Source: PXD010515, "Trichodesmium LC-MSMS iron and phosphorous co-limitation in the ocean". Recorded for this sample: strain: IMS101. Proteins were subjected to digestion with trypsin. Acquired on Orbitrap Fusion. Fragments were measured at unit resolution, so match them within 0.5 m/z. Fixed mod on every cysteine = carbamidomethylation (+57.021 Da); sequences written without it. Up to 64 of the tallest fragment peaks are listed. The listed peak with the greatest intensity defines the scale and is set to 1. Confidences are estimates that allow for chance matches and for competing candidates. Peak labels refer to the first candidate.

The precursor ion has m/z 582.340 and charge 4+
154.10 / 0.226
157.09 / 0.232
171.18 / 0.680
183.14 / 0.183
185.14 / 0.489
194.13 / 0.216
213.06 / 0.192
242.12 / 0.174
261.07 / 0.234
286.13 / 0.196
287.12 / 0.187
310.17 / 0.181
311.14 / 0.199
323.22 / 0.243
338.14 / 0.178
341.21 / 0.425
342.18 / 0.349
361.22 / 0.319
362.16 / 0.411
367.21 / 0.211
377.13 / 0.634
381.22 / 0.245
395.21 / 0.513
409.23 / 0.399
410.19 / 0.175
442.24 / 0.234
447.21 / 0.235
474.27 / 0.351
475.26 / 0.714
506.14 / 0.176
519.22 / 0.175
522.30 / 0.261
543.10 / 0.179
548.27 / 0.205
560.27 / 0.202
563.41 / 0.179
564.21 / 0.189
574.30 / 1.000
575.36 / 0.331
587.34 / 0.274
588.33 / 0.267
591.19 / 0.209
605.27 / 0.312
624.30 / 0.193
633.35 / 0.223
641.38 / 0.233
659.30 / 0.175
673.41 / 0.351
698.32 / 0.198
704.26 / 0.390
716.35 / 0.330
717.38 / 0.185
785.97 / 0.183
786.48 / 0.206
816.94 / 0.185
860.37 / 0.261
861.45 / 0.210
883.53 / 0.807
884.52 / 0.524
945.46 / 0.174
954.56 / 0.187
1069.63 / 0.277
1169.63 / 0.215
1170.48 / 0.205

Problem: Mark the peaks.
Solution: 185.14 (a2), 213.06 (b2), 242.12 (a3), 261.07 (y2), 362.16 (y3), 442.24 (y8++), 475.26 (y4), 574.30 (y5), 575.36 (y5 13C), 673.41 (y6), 704.26 (b7), 786.48 (y7), 860.37 (b9), 883.53 (y8), 884.52 (y8 13C), 945.46 (a10), 954.56 (y9), 1169.63 (y11)

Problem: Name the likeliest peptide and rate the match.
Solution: VLGSFEAVGIAITNAPLVVLTNK [very strong, 99%]

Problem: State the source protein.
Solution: Carboxyl-terminal-processing protease (Tery_1138, Q116S4), residues 285 to 307.

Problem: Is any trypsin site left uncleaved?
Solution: Zero.

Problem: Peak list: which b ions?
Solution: b2, b7 and b9.

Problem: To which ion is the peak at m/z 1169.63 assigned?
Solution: m/z 1169.63 corresponds to y11, i.e. the last 11 residues (TNAPLVVLTNK), charge 1+.